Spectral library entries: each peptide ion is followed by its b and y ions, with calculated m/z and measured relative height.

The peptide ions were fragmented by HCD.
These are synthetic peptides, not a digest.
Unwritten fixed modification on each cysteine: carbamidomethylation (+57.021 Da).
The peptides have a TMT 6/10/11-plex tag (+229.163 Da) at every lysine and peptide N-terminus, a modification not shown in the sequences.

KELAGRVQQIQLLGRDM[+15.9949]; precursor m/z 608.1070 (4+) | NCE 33
• 166.0532:258 [y1]
• 281.0802:161 [y2]
• 294.2177:194 [b1^2]
• 358.7390:484 [b2^2]
• 371.9097:129 [b6^3]
• 404.9325:32 [b7^3]
• 415.2810:129 [b3^2]
• 447.6187:129 [b8^3]
• 450.7996:97 [b4^2]
• 479.3103:32 [b5^2]
• 490.3049:387 [b9^3]
• 494.2028:194 [y4]
• 527.9996:323 [b10^3]
• 570.6857:1000 [b11^3]
• 606.8951:97 [b7^2]
• 607.2868:290 [y5]
• 646.0751:226 [b13^3]
• 665.0823:226 [b14^3]
• 670.9244:65 [b8^2]
• 720.3709:226 [y6]
• 734.9537:97 [b9^2]
• 791.4957:65 [b10^2]
• 800.9330:65 [y14^2]
• 848.4294:226 [y7]
• 855.5250:290 [b11^2]
• 857.4750:97 [y15^2]
• 912.0670:129 [b12^2]
• 961.5135:65 [y8]

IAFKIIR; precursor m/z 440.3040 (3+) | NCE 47
• 175.1190:1000 [y1]
• 288.2030:114 [y2]
• 343.2543:386 [b1]
• 401.2871:91 [y3]
• 414.2914:636 [b2]
• 459.8125:432 [b4^2]
• 488.8289:45 [y6^2]
• 561.3598:227 [b3]
• 976.6505:23 [y6]

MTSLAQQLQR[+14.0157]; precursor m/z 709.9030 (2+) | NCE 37
• 189.1346:1000 [y1]
• 317.1932:100 [y2]
• 361.2107:670 [b1]
• 379.2194:10 [y6^2]
• 430.2773:80 [y3]
• 462.2584:290 [b2]
• 549.2904:440 [b3]
• 558.3358:80 [y4]
• 662.3745:700 [b4]
• 686.3944:120 [y5]
• 733.4116:670 [b5]
• 757.4315:210 [y6]
• 861.4702:420 [b6]
• 870.5156:110 [y7]
• 957.5476:210 [y8]
• 989.5287:350 [b7]
• 1058.5953:400 [y9]
• 1102.6128:130 [b8]
• 1230.6714:80 [b9]

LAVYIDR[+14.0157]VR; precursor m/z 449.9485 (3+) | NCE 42
• 175.1190:440 [y1]
• 222.6557:360 [y3^2]
• 274.1874:150 [y2]
• 280.1692:20 [y4^2]
• 336.7112:20 [y5^2]
• 343.2543:420 [b1]
• 414.2914:1000 [b2]
• 418.2429:30 [y6^2]
• 444.3041:80 [y3]
• 467.7771:40 [y7^2]
• 503.2956:180 [y8^2]
• 513.3598:600 [b3]
• 537.8291:20 [b7^2]
• 559.3311:30 [y4]
• 672.4152:20 [y5]
• 676.4232:160 [b4]
• 835.4785:30 [y6]
• 904.5341:40 [b6]
• 934.5469:10 [y7]